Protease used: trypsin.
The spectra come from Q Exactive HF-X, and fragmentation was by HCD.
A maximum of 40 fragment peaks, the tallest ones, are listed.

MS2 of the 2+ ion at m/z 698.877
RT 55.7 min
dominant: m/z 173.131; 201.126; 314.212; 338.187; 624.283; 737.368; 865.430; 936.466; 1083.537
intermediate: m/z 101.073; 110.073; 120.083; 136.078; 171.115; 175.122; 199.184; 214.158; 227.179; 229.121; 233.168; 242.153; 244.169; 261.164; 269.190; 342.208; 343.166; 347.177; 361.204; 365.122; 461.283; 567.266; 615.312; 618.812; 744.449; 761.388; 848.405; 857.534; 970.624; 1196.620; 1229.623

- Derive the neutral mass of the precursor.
  (m/z − 1.00728) × 2 = 1395.739 Da.

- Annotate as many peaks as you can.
  101.073	imm. Q
120.083	imm. F
136.078	imm. Y
171.115	internal LG
173.131	a2
175.122	y1
199.184	internal LL-CO
201.126	b2
214.158	internal QL-CO
227.179	internal LL
233.168	internal LF-CO
242.153	internal QL
261.164	internal LF
314.212	b3
338.187	y2
347.177	internal FAQ
461.283	b4
567.266	y4
624.283	y5
737.368	y6
848.405	y7-NH3
865.430	y7
936.466	y8
1083.537	y9
1196.620	y10

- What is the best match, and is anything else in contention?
  * SLLFAQLGNDYR (99%)

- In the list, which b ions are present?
  b2, b3 and b4.